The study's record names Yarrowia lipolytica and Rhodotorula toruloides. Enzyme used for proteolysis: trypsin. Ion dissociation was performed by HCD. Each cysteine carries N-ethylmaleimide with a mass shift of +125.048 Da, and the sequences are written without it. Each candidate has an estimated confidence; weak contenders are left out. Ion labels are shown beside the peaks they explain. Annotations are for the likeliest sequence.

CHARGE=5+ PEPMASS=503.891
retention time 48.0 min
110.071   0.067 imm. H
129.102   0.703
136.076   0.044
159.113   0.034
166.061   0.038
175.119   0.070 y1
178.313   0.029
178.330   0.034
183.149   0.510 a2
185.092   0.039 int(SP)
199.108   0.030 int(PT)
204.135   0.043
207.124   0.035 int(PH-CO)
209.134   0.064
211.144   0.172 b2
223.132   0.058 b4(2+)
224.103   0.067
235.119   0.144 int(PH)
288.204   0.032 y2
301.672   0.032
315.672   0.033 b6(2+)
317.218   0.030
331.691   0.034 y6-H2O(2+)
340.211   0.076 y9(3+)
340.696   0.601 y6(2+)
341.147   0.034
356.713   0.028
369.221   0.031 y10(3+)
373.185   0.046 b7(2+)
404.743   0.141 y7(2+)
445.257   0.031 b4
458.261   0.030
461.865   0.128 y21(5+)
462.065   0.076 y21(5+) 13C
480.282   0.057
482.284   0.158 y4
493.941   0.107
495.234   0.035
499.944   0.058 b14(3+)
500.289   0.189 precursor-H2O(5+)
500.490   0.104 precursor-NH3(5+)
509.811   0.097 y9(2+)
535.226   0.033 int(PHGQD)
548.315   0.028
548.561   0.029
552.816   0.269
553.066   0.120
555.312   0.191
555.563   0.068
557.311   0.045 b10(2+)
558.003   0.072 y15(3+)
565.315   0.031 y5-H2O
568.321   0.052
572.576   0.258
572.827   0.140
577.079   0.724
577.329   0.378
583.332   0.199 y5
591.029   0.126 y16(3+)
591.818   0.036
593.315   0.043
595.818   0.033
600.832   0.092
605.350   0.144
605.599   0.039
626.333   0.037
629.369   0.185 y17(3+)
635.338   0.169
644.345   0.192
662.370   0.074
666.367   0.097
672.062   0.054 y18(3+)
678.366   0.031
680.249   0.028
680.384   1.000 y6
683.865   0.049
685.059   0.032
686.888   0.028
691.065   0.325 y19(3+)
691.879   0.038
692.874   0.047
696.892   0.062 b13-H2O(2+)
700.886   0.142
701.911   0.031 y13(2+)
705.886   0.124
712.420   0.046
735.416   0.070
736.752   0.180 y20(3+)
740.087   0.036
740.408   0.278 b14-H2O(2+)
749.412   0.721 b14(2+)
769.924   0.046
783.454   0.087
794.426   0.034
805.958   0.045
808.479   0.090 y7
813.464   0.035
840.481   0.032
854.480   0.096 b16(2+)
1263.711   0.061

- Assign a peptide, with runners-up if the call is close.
  PLPHGQDVIRPLSSPIKPTGHIR (99%)